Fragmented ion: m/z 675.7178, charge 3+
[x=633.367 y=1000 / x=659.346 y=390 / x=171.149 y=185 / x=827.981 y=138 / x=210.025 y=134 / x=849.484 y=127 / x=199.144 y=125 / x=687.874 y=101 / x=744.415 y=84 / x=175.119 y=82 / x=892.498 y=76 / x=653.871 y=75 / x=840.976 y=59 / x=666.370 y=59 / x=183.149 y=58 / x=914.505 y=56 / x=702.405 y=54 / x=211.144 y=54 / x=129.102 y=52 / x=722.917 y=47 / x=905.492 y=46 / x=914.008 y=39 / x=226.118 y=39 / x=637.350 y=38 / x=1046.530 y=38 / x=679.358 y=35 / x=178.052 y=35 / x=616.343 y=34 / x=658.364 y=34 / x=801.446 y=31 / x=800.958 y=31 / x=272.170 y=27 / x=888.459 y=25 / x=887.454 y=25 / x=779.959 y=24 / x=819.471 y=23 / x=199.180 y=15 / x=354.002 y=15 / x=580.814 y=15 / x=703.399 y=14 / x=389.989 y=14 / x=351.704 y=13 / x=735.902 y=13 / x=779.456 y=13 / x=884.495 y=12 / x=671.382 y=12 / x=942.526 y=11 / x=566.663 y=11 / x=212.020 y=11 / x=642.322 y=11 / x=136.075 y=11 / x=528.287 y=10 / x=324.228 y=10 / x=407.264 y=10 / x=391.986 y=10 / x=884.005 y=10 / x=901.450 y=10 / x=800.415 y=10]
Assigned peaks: {"171.149": "a2", "175.119": "y1", "199.144": "b2", "324.228": "int. PLI", "351.704": "y6(2+)", "566.663": "y15(3+)", "580.814": "y10(2+)", "637.350": "y11(2+)", "653.871": "b12-NH3(2+)", "679.358": "y12-NH3(2+)", "687.874": "y12(2+)", "702.405": "y6", "735.902": "y13-NH3(2+)", "744.415": "y13(2+)", "800.415": "y7-NH3", "800.958": "y14(2+)", "840.976": "y15-NH3(2+)", "849.484": "y15(2+)", "901.450": "y8-NH3", "905.492": "y16-NH3(2+)", "914.008": "y16(2+)", "914.505": "y16(2+) isotope"}
Candidate sequences:
1. VVEPLITLAK[Carbamyl]TDSVANRR (prob. 85%)
2. other (prob. 15%)
Modifications: carbamylation on K10
Elemental formula: C87H153N27O28
Matched intensity: 33%
Bonds covered: 9 of 17
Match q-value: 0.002
Precursor neutral mass: 2024.132 Da
Stretches of unproven order: A9-D12, S13-R17

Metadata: The protease used was trypsin. Acquisition was done on Q Exactive Plus.